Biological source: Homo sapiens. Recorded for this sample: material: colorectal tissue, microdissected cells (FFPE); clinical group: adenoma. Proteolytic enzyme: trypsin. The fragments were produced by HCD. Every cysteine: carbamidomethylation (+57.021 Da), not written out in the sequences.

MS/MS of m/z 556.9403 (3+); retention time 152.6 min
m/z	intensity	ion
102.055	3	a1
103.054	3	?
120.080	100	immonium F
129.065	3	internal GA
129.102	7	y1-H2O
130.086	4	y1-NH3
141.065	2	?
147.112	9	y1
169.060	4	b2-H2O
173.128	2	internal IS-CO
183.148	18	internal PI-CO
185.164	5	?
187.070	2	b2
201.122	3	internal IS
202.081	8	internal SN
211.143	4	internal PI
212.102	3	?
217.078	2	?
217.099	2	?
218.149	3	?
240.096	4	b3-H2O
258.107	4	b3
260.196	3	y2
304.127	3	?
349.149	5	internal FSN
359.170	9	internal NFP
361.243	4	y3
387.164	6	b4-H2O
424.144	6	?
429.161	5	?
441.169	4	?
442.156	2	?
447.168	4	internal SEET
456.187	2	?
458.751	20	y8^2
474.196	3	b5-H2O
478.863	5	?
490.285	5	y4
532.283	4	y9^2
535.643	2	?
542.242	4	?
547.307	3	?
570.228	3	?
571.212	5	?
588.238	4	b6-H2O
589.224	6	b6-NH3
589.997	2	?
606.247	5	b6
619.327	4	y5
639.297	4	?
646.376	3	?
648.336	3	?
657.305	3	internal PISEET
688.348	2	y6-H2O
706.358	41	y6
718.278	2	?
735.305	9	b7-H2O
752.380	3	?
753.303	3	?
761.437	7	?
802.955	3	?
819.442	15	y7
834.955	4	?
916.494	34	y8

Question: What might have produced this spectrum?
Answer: EGAFSNFPISEETIK 99%

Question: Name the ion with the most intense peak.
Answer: m/z 120.080 is identified as immonium F, representing the immonium ion of phenylalanine.

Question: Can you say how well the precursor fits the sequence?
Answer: Theoretical m/z 556.9420; mass error -3.1 ppm.